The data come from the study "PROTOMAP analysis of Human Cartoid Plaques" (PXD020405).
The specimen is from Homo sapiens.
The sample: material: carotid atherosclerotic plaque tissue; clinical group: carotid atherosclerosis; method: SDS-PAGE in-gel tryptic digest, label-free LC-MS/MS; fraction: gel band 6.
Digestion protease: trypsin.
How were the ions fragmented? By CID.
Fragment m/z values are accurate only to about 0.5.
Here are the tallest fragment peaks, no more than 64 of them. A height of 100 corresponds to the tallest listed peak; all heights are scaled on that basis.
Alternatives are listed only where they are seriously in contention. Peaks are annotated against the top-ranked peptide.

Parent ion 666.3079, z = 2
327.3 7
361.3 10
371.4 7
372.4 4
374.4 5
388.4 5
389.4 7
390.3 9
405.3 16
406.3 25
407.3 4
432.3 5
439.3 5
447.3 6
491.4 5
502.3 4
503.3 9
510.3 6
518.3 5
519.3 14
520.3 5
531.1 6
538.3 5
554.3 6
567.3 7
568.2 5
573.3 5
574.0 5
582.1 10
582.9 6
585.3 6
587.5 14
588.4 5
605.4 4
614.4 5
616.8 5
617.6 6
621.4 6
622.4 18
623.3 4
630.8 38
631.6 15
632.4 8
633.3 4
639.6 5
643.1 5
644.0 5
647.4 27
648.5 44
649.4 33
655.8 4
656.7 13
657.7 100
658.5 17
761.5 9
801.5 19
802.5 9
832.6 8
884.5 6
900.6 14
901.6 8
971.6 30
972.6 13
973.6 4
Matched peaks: 585.3 y5 | 801.5 y7 | 900.6 y8 | 971.6 y9 | 361.3 b2 | 432.3 b3 | 884.5 b7 | 567.3 y5-H2O | 503.3 a4 | 657.7 prec-H2O++ | 802.5 y7 isotope | 901.6 y8 isotope | 972.6 y9 isotope
Putative peptide: WC(pam)AVSEHEATK [0.90]
Mods: propionamide on C2
Formula: C57H86N16O19S
Mass error: +2.7 ppm
Explained intensity: 32%
Taxon: Homo sapiens
Observed mass: 1330.601 Da